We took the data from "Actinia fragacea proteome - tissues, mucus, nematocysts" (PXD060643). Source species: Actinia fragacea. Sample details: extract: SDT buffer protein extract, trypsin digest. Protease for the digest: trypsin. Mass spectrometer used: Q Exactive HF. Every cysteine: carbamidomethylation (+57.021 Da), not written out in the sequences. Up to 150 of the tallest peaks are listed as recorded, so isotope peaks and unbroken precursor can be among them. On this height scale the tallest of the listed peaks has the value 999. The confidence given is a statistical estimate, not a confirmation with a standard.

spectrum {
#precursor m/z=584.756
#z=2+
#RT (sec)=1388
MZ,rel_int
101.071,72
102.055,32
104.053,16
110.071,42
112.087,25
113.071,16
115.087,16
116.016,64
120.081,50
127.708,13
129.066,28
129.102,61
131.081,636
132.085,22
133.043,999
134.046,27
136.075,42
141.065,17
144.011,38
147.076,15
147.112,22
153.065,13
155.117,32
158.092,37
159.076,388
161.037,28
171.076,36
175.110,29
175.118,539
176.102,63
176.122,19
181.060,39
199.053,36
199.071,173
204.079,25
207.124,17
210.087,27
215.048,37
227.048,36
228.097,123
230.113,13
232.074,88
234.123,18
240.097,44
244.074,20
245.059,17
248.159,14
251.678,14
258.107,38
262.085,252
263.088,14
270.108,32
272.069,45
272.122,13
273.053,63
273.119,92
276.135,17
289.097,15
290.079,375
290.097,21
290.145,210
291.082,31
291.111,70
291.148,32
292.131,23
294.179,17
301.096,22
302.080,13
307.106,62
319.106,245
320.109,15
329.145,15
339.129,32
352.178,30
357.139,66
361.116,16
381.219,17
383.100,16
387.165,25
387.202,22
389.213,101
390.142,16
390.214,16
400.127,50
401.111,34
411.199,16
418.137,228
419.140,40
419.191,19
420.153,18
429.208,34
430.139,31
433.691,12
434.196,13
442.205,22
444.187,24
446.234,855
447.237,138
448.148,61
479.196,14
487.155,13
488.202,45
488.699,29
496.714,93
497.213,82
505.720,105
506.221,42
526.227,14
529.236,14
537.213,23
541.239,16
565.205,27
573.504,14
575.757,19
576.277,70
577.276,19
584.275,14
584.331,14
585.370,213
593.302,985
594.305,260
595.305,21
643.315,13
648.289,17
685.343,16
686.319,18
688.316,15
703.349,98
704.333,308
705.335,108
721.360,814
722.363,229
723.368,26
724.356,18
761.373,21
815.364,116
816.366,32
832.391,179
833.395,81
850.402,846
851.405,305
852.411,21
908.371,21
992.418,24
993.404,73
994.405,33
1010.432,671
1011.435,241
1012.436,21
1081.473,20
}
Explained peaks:
- 175.118: y1 +R
- 290.145: y2 +D
- 389.213: y3 +V
- 446.234: y4 +G
- 593.302: y5 +F
- 721.360: y6 +Q
- 850.402: y7 +E
- 1010.432: y8 +C
- 505.720: y8++
- 1081.473: y9 +A
- 541.239: y9++
- 159.076: b2 +SA
- 319.106: b3 +C
- 448.148: b4 +E
- 158.092: y1-NH3
- 273.119: y2-NH3
- 429.208: y4-NH3
- 576.277: y5-NH3
- 703.349: y6-H2O
- 704.333: y6-NH3
- 352.178: y6-H2O++
- 832.391: y7-H2O
- 992.418: y8-H2O
- 993.404: y8-NH3
- 496.714: y8-H2O++
- 141.065: b2-H2O
- 301.096: b3-H2O
- 430.139: b4-H2O
- 131.081: a2
- 291.111: a3
- 420.153: a4
- 204.079: internal AC-CO
- 230.113: internal EQ-CO
- 232.074: internal AC
- 240.097: internal EQ-H2O
- 258.107: internal EQ
- 262.085: internal CE-CO
- 272.069: internal CE-H2O
- 272.122: internal GVD
- 276.135: internal QF
- 290.079: internal CE
- 361.116: internal ACE
- 400.127: internal CEQ-H2O
- 418.137: internal CEQ
- 419.191: internal FGVD
- 565.205: internal CEQF
- 101.071: imm(Q)
- 102.055: imm(E)
- 112.087: imm(R-NH3)
- 120.081: imm(F)
- 133.043: imm(C(cam))
- 132.085: a2 M+1
- 134.046: imm(C(cam)) M+1
- 176.122: y1 M+1
- 263.088: internal CE-CO M+1
- 291.082: internal CE M+1
- 291.148: y2 M+1
- 320.109: b3 M+1
- 390.214: y3 M+1
- 419.140: internal CEQ M+1
- 447.237: y4 M+1
- 497.213: y8-H2O++ M+1
- 506.221: y8++ M+1
- 577.276: y5-NH3 M+1
- 594.305: y5 M+1
- 595.305: y5 M+2
- 705.335: y6-NH3 M+1
- 722.363: y6 M+1
- 723.368: y6 M+2
- 833.395: y7-H2O M+1
- 851.405: y7 M+1
- 852.411: y7 M+2
- 994.405: y8-NH3 M+1
- 1011.435: y8 M+1
- 1012.436: y8 M+2
First choice: SACEQFGVDR
Chance of being right: 99%
Molecular formula: C47H73N15O18S
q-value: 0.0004